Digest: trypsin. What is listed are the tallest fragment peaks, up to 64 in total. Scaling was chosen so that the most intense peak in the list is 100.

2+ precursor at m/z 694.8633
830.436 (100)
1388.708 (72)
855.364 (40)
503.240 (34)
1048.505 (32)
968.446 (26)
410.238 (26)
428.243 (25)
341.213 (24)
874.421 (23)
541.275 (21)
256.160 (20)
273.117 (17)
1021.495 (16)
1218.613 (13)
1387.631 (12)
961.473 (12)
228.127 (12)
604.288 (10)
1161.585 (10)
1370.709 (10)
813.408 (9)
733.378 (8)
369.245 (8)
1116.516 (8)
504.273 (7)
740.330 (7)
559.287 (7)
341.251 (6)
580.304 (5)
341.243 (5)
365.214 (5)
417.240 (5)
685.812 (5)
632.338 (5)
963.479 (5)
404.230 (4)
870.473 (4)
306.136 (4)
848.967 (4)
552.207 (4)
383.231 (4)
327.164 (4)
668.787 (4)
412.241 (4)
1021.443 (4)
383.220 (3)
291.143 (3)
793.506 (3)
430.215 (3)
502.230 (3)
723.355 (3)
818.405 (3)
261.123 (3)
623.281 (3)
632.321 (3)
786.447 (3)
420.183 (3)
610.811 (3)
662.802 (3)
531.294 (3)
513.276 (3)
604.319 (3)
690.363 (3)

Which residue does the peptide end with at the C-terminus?
Arginine, written R.

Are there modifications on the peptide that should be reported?
Yes. The peptide carries the following: carbamidomethylation on the N-terminus.

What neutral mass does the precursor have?
Result 1387.712 Da; calc: (m/z − 1.00728) × 2.

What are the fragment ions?
417.240 y3; 504.273 y4; 632.338 y5; 733.378 y6; 830.436 y7; 961.473 y8; 1048.505 y9; 1161.585 y10; 1218.613 y11; 341.213 b3; 428.243 b4; 559.287 b5; 813.408 y7-NH3; 410.238 b4-H2O; 541.275 b5-H2O; 531.294 a5; 1388.708 parent; 327.164 internal PTQ

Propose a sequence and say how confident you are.
[+57.0215]-IGISMPTQSLER
Confidence in the match: fairly confident, 90%